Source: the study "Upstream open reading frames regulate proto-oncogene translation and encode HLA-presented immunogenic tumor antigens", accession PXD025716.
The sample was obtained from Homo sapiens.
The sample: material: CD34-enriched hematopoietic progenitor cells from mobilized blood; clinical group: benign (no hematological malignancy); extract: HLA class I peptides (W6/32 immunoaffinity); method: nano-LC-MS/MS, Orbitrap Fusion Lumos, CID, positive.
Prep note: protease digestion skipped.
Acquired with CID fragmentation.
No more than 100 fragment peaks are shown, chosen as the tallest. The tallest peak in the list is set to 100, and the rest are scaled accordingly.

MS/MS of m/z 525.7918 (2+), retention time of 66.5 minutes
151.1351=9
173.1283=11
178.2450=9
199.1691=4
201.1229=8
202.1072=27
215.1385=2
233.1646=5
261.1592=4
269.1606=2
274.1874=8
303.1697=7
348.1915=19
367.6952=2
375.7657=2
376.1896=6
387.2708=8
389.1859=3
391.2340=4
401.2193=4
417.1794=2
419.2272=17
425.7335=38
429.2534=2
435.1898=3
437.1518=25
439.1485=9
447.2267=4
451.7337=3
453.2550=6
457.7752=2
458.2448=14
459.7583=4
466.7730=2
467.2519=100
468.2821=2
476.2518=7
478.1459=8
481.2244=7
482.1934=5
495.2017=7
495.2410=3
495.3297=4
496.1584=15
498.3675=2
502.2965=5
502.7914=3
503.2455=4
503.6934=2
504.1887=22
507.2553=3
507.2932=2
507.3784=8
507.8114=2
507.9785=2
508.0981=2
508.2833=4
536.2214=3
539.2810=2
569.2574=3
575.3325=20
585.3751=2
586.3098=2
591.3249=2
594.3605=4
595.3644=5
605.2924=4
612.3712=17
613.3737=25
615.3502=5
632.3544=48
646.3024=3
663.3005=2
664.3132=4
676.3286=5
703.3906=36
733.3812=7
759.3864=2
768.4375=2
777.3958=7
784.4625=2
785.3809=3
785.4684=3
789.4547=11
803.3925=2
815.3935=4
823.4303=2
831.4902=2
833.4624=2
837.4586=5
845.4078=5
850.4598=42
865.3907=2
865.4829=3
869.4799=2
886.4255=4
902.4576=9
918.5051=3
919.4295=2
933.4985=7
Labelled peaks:
  274.19 y2 +RV
  387.27 y3 +L
  575.33 y5 +GM
  632.35 y6 +G
  703.39 y7 +A
  850.46 y8 +F
  425.73 y8²⁺
  201.12 b2 +SL
  348.19 b3 +F
  419.23 b4 +A
  476.25 b5 +G
  664.31 b7 +GM
  777.40 b8 +L
  933.50 b9 +R
  467.25 b9²⁺
  401.22 b4-H2O
  646.30 b7-H2O
  759.39 b8-H2O
  173.13 a2
  391.23 a4
  233.16 int(LF-CO)
  261.16 int(LF)
Peptide candidates:
* SLFAGGMLRV [0.99]
PTMs: none | Chemical formula: C47H79N13O12S | Calculated monoisotopic mass: 1049.5692 Da | Share of listed intensity explained: 49% | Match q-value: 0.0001 | Observed mass: 1049.569 Da | Order not shown by the fragments: S1-L2, G6-M7